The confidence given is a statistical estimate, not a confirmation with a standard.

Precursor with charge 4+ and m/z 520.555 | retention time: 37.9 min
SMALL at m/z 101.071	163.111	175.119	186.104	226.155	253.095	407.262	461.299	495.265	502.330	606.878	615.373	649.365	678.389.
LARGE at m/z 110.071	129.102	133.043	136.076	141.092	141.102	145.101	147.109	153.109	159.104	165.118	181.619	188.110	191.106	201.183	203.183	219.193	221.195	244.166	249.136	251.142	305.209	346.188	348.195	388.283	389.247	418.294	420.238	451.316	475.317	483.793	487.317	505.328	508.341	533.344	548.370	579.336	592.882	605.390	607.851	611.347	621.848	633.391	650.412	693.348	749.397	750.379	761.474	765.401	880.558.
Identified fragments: {"451.316": "y_1", "611.347": "y_2", "483.793": "b_3^2", "621.848": "b_5^2", "678.389": "b_6^2", "133.043": "imm(C(cam))", "305.209": "cleaved tag"}
Best hit: [iTRAQ8plex]-K[iTRAQ8plex]GD[Carbamidomethyl]FELLC[Carbamidomethyl]K[iTRAQ8plex]
ID confidence: 35%
Also possible: none of these, 65%
Precursor neutral mass: 2078.191 Da

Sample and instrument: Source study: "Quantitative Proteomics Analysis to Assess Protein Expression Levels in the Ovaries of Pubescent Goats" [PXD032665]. Source species: Capra hircus. Experimental condition: strain: Anhui white goat; material: ovary; itraq mix: prepubertal and pubertal ovaries. The peptides come from proteins digested with trypsin. Spectra from Q Exactive HF.